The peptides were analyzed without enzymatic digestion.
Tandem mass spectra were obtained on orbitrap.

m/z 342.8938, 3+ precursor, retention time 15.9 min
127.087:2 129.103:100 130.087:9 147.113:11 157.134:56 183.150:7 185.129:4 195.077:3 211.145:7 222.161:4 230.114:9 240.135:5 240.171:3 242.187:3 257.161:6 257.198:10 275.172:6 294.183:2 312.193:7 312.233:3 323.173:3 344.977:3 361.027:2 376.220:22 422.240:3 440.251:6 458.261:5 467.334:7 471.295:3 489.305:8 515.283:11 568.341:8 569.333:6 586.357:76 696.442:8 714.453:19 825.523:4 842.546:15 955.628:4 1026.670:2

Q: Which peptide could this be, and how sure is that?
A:
  AIKKPLTQK (0.99)

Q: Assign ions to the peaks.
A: 129.103: y1-H2O, 130.087: y1-NH3, 147.113: y1, 157.134: a2, 183.150: PL-CO internal, 185.129: b2, 211.145: PL internal, 230.114: TQ internal, 242.187: IK internal, 257.161: y2-H2O, 257.198: KK internal, 275.172: y2, 294.183: PLT-H2O internal, 312.193: PLT internal, 376.220: y3, 440.251: PLTQ internal, 467.334: IKKP internal, 471.295: y4-H2O, 489.305: y4, 568.341: y5-H2O, 569.333: y5-NH3, 586.357: y5, 696.442: y6-H2O, 714.453: y6, 825.523: y7-NH3, 842.546: y7, 955.628: y8, 1026.670: parent

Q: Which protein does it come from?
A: SWI/SNF-related matrix-associated actin-dependent regulator of chromatin subfamily D member 2 (SMARCD2, Q92925), residues 183 to 191.

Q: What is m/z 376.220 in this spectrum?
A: m/z 376.220 represents y3, namely the last 3 residues (TQK), charge 1+.